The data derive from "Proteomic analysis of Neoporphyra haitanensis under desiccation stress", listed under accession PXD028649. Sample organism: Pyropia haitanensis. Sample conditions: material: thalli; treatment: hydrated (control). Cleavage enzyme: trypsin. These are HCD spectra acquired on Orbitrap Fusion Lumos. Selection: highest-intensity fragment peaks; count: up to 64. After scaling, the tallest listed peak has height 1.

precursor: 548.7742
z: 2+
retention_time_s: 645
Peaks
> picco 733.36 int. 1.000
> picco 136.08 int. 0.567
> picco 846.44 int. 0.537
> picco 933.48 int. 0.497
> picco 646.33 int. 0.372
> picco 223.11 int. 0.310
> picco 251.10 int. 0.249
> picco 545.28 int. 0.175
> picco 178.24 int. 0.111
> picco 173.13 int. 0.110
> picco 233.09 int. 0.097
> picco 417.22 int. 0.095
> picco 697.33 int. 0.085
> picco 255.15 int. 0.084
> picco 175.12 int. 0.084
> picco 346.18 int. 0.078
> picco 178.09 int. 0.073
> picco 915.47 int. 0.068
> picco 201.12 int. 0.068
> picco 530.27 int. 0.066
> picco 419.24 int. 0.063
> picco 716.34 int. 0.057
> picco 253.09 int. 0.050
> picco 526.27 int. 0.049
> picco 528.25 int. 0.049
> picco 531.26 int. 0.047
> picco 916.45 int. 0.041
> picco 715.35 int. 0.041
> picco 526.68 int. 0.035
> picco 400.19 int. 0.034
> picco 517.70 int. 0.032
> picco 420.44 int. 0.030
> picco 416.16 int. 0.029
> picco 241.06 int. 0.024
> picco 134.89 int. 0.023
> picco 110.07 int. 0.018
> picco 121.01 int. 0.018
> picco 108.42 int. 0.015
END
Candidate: YSLSTQNQR, 0.99
Precursor error: +2.7 ppm; Bonds covered: 7 of 8; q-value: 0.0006
Ion assignments:
136.08,immonium Y
173.13,SL-CO internal
175.12,y1
201.12,SL internal
223.11,a2
233.09,b2-H2O
251.10,b2
346.18,b3-H2O
417.22,y3
545.28,y4
646.33,y5
715.35,y6-H2O
716.34,y6-NH3
733.36,y6
846.44,y7
915.47,y8-H2O
916.45,y8-NH3
933.48,y8